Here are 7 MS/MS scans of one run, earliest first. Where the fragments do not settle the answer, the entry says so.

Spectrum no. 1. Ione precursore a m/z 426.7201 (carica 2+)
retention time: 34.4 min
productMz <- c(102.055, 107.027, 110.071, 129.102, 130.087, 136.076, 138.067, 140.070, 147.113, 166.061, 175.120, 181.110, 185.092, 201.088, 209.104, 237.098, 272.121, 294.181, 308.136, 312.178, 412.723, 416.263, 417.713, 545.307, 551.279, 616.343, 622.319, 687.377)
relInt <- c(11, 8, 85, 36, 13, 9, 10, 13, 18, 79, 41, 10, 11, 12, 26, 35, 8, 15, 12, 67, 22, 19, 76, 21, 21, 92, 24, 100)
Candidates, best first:
1) (fo)-HAAELQR [0.85]
Mods: formylation on the N-terminus
Calculated mass: 851.4250 Da
Assigned peaks:
| m/z | ion |
|---|---|
| 175.120 | y1 |
| 416.263 | y3 |
| 545.307 | y4 |
| 616.343 | y5 |
| 687.377 | y6 |
| 166.061 | b1 |
| 237.098 | b2 |
| 308.136 | b3 |
| 138.067 | a1 |
| 209.104 | a2 |
| 417.713 | parent-H2O++ |
| 201.088 | AE internal |
| 102.055 | immonium E |
| 110.071 | immonium H |

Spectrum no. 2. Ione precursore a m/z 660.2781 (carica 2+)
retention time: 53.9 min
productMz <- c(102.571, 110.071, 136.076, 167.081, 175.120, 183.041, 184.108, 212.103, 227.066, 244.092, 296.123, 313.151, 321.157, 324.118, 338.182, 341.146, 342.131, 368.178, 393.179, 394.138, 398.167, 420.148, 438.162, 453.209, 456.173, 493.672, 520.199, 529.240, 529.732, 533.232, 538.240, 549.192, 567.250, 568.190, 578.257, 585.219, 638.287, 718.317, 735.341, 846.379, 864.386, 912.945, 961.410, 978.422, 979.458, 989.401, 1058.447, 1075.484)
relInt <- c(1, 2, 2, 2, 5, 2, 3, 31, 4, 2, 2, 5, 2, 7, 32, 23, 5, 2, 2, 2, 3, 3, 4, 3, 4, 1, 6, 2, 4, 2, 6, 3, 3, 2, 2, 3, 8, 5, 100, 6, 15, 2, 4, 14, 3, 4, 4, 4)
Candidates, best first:
1) (fo)-TDPNEPANDYR [0.80]
2) T(fo)DPNEPANDYR [0.05]
The site of the modification is ambiguous.
Assigned peaks (best match):
| m/z | ion |
|---|---|
| 175.120 | y1 |
| 338.182 | y2 |
| 453.209 | y3 |
| 567.250 | y4 |
| 638.287 | y5 |
| 735.341 | y6 |
| 368.178 | y6++ |
| 864.386 | y7 |
| 978.422 | y8 |
| 1075.484 | y9 |
| 538.240 | y9++ |
| 342.131 | b3 |
| 456.173 | b4 |
| 585.219 | b5 |
| 321.157 | y2-NH3 |
| 718.317 | y6-NH3 |
| 846.379 | y7-H2O |
| 961.410 | y8-NH3 |
| 1058.447 | y9-NH3 |
| 529.240 | y9-H2O++ |
| 529.732 | y9-NH3++ |
| 227.066 | b2-H2O |
| 324.118 | b3-H2O |
| 438.162 | b4-H2O |
| 568.190 | b5-NH3 |
| 184.108 | PN-CO internal |
| 212.103 | PN internal |
| 244.092 | NE internal |
| 341.146 | PNE internal |
| 398.167 | PAND internal |
| 136.076 | immonium Y |

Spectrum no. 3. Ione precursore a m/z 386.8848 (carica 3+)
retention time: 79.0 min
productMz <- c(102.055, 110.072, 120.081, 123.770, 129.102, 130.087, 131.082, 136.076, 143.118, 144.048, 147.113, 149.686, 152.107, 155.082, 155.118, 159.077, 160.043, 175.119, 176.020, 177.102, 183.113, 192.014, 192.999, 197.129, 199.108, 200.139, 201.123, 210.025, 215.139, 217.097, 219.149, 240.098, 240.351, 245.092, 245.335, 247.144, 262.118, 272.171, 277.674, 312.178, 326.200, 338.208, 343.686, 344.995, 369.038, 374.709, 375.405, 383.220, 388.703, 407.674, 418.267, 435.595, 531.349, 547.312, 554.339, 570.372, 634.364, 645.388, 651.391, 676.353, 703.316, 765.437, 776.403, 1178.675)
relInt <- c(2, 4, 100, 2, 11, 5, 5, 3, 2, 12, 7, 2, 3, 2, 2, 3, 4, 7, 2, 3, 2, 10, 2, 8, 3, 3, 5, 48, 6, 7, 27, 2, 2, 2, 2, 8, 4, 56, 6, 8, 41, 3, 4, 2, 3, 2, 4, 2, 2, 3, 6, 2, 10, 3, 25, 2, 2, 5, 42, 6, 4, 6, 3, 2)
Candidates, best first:
1) FVFNPPK(cam)PR [0.75]
Assigned peaks:
| m/z | ion |
|---|---|
| 175.119 | y1 |
| 272.171 | y2 |
| 554.339 | y4 |
| 277.674 | y4++ |
| 651.391 | y5 |
| 326.200 | y5++ |
| 765.437 | y6 |
| 383.220 | y6++ |
| 247.144 | b2 |
| 634.364 | y5-NH3 |
| 374.709 | y6-NH3++ |
| 219.149 | a2 |
| 262.118 | FN internal |
| 120.081 | immonium F |

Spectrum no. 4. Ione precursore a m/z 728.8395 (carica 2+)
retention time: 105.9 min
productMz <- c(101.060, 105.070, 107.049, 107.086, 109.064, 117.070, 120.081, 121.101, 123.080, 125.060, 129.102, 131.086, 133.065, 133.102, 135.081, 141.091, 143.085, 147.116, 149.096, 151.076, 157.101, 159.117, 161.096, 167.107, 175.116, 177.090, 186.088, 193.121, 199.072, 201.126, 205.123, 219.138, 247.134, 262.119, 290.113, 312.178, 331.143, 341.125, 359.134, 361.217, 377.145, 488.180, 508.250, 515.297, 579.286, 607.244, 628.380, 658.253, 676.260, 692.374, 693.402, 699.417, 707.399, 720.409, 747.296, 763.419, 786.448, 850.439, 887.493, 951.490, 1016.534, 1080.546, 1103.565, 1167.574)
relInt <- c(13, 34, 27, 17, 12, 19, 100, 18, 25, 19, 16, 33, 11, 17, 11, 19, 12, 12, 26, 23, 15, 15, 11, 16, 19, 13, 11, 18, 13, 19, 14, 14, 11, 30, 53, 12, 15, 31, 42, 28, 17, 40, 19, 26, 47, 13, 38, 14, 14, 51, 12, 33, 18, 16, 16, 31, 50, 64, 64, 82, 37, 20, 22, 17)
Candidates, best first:
1) (fo)-NFSETSALAM(ox)SVR [0.90]
Mods: formylation on the N-terminus and oxidation on M10
Calculated mass: 1455.6664 Da
Assigned peaks:
| m/z | ion |
|---|---|
| 175.116 | y1 |
| 361.217 | y3 |
| 508.250 | y4 |
| 579.286 | y5 |
| 692.374 | y6 |
| 763.419 | y7 |
| 850.439 | y8 |
| 951.490 | y9 |
| 1080.546 | y10 |
| 1167.574 | y11 |
| 290.113 | b2 |
| 377.145 | b3 |
| 607.244 | b5 |
| 628.380 | y6-CH4SO |
| 699.417 | y7-CH4SO |
| 786.448 | y8-CH4SO |
| 887.493 | y9-CH4SO |
| 1016.534 | y10-CH4SO |
| 1103.565 | y11-CH4SO |
| 359.134 | b3-H2O |
| 488.180 | b4-H2O |
| 676.260 | b6-H2O |
| 747.296 | b7-H2O |
| 262.119 | a2 |
| 120.081 | immonium F |

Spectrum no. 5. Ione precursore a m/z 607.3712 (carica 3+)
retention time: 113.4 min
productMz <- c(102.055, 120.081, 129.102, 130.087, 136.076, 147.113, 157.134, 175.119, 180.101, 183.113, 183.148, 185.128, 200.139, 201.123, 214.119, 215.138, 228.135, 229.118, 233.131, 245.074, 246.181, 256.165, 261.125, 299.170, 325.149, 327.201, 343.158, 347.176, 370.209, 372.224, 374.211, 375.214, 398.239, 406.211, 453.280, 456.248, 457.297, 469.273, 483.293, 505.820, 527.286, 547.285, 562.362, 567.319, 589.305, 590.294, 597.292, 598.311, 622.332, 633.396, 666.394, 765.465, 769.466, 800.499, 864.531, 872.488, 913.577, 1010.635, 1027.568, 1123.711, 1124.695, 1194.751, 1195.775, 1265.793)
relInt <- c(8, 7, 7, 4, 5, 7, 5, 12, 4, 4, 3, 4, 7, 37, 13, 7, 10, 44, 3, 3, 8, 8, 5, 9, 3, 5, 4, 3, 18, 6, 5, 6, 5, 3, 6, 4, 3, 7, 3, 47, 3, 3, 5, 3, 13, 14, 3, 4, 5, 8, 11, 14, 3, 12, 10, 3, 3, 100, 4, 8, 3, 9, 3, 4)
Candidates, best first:
1) VEVNLAAIPLGK(cam)NVVVK [0.70]
Assigned peaks:
| m/z | ion |
|---|---|
| 147.113 | y1 |
| 246.181 | y2 |
| 800.499 | y7 |
| 913.577 | y8 |
| 457.297 | y8++ |
| 1010.635 | y9 |
| 505.820 | y9++ |
| 1123.711 | y10 |
| 562.362 | y10++ |
| 1194.751 | y11 |
| 1265.793 | y12 |
| 633.396 | y12++ |
| 229.118 | b2 |
| 129.102 | y1-H2O |
| 130.087 | y1-NH3 |
| 201.123 | a2 |
| 157.134 | LA-CO internal |
| 185.128 | LA internal |
| 200.139 | NL-CO internal |
| 214.119 | VN internal |
| 228.135 | NL internal |
| 256.165 | LAA internal |
| 299.170 | NLA internal |
| 325.149 | EVN-H2O internal |
| 327.201 | VNL internal |
| 343.158 | EVN internal |
| 370.209 | NLAA internal |
| 398.239 | VNLA internal |
| 453.280 | PLGK(cam) internal |
| 456.248 | EVNL internal |
| 666.394 | PLGK(cam)NV internal |
| 102.055 | immonium E |

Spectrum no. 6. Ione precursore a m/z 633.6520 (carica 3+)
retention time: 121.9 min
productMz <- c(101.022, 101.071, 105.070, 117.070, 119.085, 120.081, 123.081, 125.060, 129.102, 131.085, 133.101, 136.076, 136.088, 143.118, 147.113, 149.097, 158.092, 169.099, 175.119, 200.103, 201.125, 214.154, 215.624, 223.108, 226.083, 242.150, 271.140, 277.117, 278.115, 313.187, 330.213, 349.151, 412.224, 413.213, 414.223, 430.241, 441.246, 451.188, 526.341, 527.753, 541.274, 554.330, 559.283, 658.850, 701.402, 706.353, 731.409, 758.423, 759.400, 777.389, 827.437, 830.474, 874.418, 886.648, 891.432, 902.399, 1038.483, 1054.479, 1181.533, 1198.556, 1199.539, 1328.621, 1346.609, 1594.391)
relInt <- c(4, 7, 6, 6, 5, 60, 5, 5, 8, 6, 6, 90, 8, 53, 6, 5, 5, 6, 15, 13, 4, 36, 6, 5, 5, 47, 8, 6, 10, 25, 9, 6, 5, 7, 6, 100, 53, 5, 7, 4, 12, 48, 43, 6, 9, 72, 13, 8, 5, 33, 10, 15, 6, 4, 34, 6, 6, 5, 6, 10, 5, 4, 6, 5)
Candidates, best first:
1) (cam)-LAAQIFGSYNAFEPASR [0.75]
Assigned peaks:
| m/z | ion |
|---|---|
| 175.119 | y1 |
| 430.241 | y4 |
| 215.624 | y4++ |
| 559.283 | y5 |
| 706.353 | y6 |
| 777.389 | y7 |
| 891.432 | y8 |
| 527.753 | y9++ |
| 1198.556 | y11 |
| 242.150 | b2 |
| 313.187 | b3 |
| 441.246 | b4 |
| 554.330 | b5 |
| 701.402 | b6 |
| 758.423 | b7 |
| 158.092 | y1-NH3 |
| 413.213 | y4-NH3 |
| 541.274 | y5-H2O |
| 271.140 | y5-H2O++ |
| 1181.533 | y11-NH3 |
| 827.437 | b8-H2O |
| 143.118 | a1 |
| 214.154 | a2 |
| 169.099 | PA internal |
| 200.103 | AQ internal |
| 277.117 | FE internal |
| 278.115 | YN internal |
| 349.151 | YNA internal |
| 101.071 | immonium Q |
| 120.081 | immonium F |
| 136.076 | immonium Y |

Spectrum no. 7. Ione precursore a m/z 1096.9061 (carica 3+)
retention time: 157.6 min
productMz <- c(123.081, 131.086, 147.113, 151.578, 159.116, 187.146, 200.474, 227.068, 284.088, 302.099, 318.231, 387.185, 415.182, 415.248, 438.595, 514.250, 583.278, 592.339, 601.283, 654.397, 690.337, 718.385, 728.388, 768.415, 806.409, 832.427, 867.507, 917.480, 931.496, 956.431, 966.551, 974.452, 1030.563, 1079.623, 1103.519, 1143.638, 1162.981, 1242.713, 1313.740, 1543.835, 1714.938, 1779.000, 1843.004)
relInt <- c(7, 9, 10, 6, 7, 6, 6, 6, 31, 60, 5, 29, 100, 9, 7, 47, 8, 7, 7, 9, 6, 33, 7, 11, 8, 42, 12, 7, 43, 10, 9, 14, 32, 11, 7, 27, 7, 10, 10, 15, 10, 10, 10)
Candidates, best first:
1) (fo)-ESGIVSTGNTFVAGVGAGITEAVLVVNPM(ox)EVVK [0.40]
Assigned peaks:
| m/z | ion |
|---|---|
| 147.113 | y1 |
| 718.385 | y6 |
| 832.427 | y7 |
| 931.496 | y8 |
| 1030.563 | y9 |
| 1143.638 | y10 |
| 1242.713 | y11 |
| 1313.740 | y12 |
| 1543.835 | y14 |
| 302.099 | b3 |
| 415.182 | b4 |
| 514.250 | b5 |
| 601.283 | b6 |
| 974.452 | b10 |
| 227.068 | b2-H2O |
| 284.088 | b3-H2O |
| 583.278 | b6-H2O |
| 956.431 | b10-H2O |
| 1103.519 | b11-H2O |
| 387.185 | a4 |

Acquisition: The sample was prepared from Saccharomyces cerevisiae. Enzymatic digestion was performed using trypsin. The spectra were recorded on Orbitrap Exploris 480.